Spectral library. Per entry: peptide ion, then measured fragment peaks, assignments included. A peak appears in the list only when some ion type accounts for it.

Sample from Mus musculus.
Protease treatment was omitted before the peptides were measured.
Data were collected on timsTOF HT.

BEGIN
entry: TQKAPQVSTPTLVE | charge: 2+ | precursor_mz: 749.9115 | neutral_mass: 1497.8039
m/z (Th),intensity,Ion
247.126,0.185,y2
312.191,0.165,PTL internal
325.187,0.094,PQV internal
358.209,0.118,b3
360.213,0.101,y3
411.259,0.221,PTLV internal
413.241,0.077,TPTL internal
429.245,0.939,b4
462.251,0.107,b9-H2O++
513.267,0.117,PQVST internal
558.315,1.000,y5
561.303,0.456,b11-H2O++
570.308,0.410,b11++
617.843,0.217,b12-H2O++
618.345,0.259,b12-NH3++
626.848,0.571,b12++
627.354,0.639,b12++ M+1
654.355,0.083,b6
659.367,0.311,y6
667.378,0.205,b13-H2O++
676.384,0.088,b13++
735.418,0.101,b7-H2O
746.395,0.180,y7
753.429,0.711,b7
840.452,0.387,b8
923.493,0.135,b9-H2O
941.503,0.494,b9
1139.602,0.106,b11
1252.699,0.135,b12
END
Posterior probability: 99%

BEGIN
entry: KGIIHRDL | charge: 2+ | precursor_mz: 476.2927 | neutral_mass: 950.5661
m/z (Th),intensity,Ion
271.211,0.030,a3
282.179,0.055,b3-NH3
299.203,0.065,b3
383.729,0.041,y6++
384.297,0.098,a4
394.279,0.039,b4-H2O
403.234,0.087,y3
410.740,0.176,b7++
412.242,0.074,y7++
412.287,0.027,b4
467.780,0.527,parent-NH3++
523.265,0.091,y4-NH3
540.289,0.961,y4
549.349,0.029,b5
653.374,0.723,y5
766.457,0.255,y6
806.448,0.116,y7-NH3
823.480,1.000,y7
END
Posterior probability: 85%
Other possibilities: KGLIHRDL (confidence 15%)

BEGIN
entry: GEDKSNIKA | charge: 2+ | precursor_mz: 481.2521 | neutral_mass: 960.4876
m/z (Th),intensity,Ion
218.147,0.070,y2
302.095,0.033,b3
315.168,0.050,SNI internal
330.704,0.065,y6++
331.234,0.067,y3
379.706,0.062,y7-NH3++
388.220,0.395,y7++
428.215,0.056,b8-NH3++
430.192,0.145,b4
443.262,0.064,KSNI internal
443.736,0.166,y8-H2O++
445.203,0.086,DKSN internal
452.744,0.108,y8++
472.247,0.199,parent-H2O++
472.743,0.242,parent-NH3++
499.214,0.064,b5-H2O
514.303,0.039,y5-H2O
517.227,0.161,b5
532.311,0.289,y5
613.258,0.135,b6-H2O
614.241,0.093,b6-NH3
631.270,0.626,b6
660.405,0.210,y6
716.358,0.298,a7
726.341,0.190,b7-H2O
727.334,0.241,b7-NH3
744.354,1.000,b7
775.431,0.394,y7
END
Posterior probability: 99%